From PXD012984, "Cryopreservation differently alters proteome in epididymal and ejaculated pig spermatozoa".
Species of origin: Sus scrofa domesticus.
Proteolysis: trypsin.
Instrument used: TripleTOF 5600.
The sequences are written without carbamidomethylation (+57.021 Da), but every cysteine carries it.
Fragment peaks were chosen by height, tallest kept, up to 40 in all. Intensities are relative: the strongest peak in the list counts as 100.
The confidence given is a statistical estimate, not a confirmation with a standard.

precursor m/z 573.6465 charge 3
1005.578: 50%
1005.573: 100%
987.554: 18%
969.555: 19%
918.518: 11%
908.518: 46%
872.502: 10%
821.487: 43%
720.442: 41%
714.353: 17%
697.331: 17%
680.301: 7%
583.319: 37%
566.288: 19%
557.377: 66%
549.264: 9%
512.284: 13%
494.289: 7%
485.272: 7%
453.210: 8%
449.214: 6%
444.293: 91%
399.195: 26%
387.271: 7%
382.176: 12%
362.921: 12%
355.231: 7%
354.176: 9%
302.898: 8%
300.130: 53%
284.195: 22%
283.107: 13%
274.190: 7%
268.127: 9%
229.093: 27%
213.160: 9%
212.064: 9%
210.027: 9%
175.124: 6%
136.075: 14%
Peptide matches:
#1 NNAVIAMPSTYLGLVR - 0.99
Mods: none
Elemental formula: C76H127N21O22S
Monoisotopic mass: 1717.9185 Da
Mass error: -0.5 ppm
Intensity explained: 80%
Bonds covered: 13 of 15
Assigned peaks: y(2) 274.19, y(3) 387.27, y(4) 444.29, y(5) 557.38, y(6) 720.44, y(7) 821.49, y(8) 908.52, y(9) 1005.57, b(2) 229.09, b(3) 300.13, b(4) 399.20, b(5) 512.28, b(6) 583.32, b(7) 714.35, y(9)-H2O 987.55, y(9)-H2O^2 494.29, b(2)-NH3 212.06, b(3)-NH3 283.11, b(4)-NH3 382.18, b(6)-NH3 566.29, b(7)-NH3 697.33, int. VI 213.16, int. AVI 284.20, int. AVIA 355.23, imm(Y) 136.08